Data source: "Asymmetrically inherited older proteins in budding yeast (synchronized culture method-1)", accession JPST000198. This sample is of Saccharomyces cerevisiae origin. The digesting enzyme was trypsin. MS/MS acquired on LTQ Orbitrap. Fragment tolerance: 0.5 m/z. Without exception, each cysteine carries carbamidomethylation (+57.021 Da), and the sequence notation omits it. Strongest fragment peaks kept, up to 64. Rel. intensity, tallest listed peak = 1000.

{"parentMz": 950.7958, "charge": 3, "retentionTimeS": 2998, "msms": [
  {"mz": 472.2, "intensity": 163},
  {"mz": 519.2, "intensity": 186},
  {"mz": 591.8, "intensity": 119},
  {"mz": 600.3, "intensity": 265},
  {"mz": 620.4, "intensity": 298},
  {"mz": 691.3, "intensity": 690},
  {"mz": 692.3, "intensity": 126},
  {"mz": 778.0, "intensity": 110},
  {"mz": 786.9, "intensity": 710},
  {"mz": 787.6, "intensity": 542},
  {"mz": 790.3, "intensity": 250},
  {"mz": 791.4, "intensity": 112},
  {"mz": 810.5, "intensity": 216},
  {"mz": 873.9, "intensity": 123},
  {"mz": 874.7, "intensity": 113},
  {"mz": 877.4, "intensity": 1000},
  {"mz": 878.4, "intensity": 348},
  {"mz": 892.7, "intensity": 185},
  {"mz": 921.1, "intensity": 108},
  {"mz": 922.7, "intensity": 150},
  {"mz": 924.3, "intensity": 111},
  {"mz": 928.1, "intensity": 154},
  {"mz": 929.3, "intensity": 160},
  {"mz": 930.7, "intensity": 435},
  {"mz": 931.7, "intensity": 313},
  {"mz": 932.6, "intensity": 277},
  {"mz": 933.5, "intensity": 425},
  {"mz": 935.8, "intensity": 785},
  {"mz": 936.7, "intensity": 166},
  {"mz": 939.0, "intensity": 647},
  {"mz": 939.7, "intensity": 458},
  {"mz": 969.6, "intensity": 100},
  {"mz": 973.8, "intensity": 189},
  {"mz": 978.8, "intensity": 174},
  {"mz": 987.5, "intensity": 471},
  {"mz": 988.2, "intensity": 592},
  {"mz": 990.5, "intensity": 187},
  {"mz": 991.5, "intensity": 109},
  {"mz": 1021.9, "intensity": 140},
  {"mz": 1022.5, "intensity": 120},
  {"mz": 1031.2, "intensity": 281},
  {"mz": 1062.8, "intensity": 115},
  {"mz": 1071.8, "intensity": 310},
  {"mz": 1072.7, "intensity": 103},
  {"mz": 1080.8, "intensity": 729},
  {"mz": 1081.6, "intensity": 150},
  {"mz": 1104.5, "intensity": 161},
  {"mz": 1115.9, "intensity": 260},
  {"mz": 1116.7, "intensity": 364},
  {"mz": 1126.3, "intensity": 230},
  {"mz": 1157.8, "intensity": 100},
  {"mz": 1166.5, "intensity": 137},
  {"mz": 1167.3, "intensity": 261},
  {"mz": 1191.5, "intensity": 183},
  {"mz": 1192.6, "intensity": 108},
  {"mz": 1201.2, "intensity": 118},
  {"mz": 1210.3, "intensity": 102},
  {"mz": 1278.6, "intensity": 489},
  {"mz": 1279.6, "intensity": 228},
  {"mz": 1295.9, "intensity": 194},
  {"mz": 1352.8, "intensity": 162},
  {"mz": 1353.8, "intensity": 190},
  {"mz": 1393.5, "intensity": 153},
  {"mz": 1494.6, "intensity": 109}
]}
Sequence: GREEKPIGSVESSTDSSNISVATSGNNK - very strong, 99%
Elemental formula: C114H192N36O49; Mass error: +0.6 ppm; Organism: Saccharomyces cerevisiae; Order not shown by the fragments: G1-E4, P6-I7, G8-E11, G25-N26
Peak identities:
ion	m/z
b4+	472.2
y5+	519.2
b11++	591.8
b5+	600.3
y6+	620.4
y7+	691.3
y7+ iso1	692.3
b15-H2O++ or b23+++	778.0
b15++	786.9
y8+	790.3
b7+	810.5
b17++	873.9
y9+	877.4
y9+ iso1	878.4
b18++	930.7
b19++	987.5
y10+	990.5
y10+ iso1	991.5
b20++	1031.2
b21++	1080.8
y11+	1104.5
b22++	1115.9
y23++	1126.3
b23++	1166.5
y12+	1191.5
y12+ iso1	1192.6
b24-H2O++	1201.2
b24++	1210.3
y13+	1278.6
y13+ iso1	1279.6
b26++	1295.9
b27++	1352.8
y14+	1393.5
y15+	1494.6